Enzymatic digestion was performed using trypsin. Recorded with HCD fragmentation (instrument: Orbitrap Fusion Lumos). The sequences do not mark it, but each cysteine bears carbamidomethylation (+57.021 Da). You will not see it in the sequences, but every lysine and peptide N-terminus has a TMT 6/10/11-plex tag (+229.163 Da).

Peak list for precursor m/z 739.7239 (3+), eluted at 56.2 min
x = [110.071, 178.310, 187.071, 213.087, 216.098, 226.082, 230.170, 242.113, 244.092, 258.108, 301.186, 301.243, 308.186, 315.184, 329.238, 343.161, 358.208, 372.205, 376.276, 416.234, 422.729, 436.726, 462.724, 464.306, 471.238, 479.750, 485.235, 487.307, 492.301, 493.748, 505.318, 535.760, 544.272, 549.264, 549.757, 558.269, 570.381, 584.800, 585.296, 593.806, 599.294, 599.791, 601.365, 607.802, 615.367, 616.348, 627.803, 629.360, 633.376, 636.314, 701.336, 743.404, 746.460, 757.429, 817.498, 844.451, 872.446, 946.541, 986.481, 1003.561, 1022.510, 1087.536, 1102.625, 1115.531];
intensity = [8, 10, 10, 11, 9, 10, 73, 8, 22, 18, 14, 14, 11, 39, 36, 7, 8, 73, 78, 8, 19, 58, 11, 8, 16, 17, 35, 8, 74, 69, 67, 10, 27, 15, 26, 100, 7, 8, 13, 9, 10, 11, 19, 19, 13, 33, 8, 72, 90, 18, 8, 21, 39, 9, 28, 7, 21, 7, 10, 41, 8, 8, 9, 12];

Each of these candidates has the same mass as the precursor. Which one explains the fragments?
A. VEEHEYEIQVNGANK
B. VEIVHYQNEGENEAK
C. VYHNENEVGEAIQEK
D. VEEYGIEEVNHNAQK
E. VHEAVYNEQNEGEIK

Answer: C
Tally of matched b and y ions: 2 for A, 2 for B, 22 for C, 2 for D and 2 for E.

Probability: 0.99
Peak annotations:
376.276,y1
505.318,y2
633.376,y3
746.460,y4
817.498,y5
946.541,y6
1003.561,y7
1102.625,y8
329.238,b1
492.301,b2
629.360,b3
315.184,b3++
743.404,b4
372.205,b4++
872.446,b5
436.726,b5++
986.481,b6
493.748,b6++
1115.531,b7
558.269,b7++
607.802,b8++
636.314,b9++
487.307,y2-H2O
615.367,y3-H2O
308.186,y3-H2O++
485.235,b6-NH3++
549.264,b7-H2O++
549.757,b7-NH3++
599.294,b8-NH3++
627.803,b9-NH3++
301.243,a1
464.306,a2
601.365,a3
844.451,a5
1087.536,a7
187.071,internal-GE
216.098,internal-NE-CO
226.082,internal-NE-H2O
244.092,internal-NE
258.108,internal-QE
343.161,internal-NEV
110.071,immonium H
230.170,intact tag
599.791,b8-NH3++ iso1